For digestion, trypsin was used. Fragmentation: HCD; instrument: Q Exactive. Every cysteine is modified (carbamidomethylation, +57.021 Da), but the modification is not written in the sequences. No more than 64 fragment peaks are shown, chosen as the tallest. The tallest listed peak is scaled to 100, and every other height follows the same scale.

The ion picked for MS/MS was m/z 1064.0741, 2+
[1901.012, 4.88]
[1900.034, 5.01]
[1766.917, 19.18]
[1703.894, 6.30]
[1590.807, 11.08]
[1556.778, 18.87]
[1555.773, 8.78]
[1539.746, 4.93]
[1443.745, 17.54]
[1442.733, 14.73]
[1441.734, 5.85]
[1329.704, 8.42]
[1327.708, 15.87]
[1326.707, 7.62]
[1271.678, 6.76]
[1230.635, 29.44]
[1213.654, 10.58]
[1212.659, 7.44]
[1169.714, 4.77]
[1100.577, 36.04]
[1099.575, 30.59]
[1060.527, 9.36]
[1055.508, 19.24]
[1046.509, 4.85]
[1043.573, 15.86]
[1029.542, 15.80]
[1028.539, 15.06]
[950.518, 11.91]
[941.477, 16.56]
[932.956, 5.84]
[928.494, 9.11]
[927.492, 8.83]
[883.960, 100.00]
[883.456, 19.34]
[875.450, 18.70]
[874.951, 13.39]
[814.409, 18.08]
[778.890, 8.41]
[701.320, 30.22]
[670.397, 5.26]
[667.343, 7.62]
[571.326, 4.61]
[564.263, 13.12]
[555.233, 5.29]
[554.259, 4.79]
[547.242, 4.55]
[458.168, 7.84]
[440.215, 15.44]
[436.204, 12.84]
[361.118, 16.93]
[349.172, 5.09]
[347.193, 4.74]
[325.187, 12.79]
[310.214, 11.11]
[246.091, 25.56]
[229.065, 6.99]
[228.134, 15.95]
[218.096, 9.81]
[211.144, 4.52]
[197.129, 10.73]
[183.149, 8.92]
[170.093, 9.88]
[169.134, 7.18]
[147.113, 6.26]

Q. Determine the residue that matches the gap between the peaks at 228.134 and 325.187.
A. Taking the difference yields 97.053, in agreement with proline (P), residue mass 97.053.

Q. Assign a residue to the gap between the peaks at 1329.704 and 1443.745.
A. Observed difference: 114.041. Matching residue: asparagine (N). Residue mass: 114.043.

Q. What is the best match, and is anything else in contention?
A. VQPVLFNVGINEQQTLAEK (99%)

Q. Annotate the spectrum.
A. 1230.64 y11, 1443.75 y13, 228.13 b2, 325.19 b3, 950.52 y17^2+, 1590.81 y14, 1060.53 y9, 1329.70 y12, 1703.89 y15, 147.11 y1, 1900.03 y17, 347.19 y3

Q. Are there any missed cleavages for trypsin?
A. Count: 0.

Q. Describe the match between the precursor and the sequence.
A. The m/z should be 1064.0759 in theory, so the error is -1.7 ppm.

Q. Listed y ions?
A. y1, y3, y9, y11, y12, y13, y14, y15 and y17.